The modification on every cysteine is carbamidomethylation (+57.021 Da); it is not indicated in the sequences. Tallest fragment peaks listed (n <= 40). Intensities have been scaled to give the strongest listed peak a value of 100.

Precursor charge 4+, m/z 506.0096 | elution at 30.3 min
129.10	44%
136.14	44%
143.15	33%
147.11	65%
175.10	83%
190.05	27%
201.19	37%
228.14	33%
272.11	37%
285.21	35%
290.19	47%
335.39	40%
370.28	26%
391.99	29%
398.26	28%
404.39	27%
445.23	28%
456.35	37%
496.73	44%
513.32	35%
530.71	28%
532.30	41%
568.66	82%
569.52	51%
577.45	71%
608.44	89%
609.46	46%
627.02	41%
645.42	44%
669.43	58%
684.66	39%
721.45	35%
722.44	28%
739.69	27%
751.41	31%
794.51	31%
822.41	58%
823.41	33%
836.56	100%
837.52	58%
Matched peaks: 175.10: y1, 577.45: y9++, 669.43: y5, 290.19: y2, 532.30: y4, 627.02: y10++, 684.66: y11++, 513.32: y8++, 285.21: b3, 228.14: b2, 398.26: b4, 404.39: y3, 739.69: y12-H2O++ or y12-NH3++, 370.28: a4
Best match: VQGLQQDVQNLEHKNDR (firm, 99%)
Modifications: none; Monoisotopic mass: 2020.0086 Da; Error: +0.3 ppm; Share of listed intensity explained: 33%; Organism: Exaiptasia diaphana; Measured neutral mass: 2020.009 Da

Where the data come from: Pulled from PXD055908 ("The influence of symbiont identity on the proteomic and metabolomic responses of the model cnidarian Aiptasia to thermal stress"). This sample is of Exaiptasia diaphana origin. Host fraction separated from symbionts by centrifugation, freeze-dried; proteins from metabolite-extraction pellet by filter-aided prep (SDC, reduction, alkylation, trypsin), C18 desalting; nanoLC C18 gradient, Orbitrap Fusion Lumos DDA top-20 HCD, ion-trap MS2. The sample: material: host tissue fraction (symbionts removed). Enzyme used for proteolysis: trypsin. Mass spectrometer: Orbitrap Fusion Lumos. Fragmentation method: HCD. Fragment tolerance: 0.5 m/z.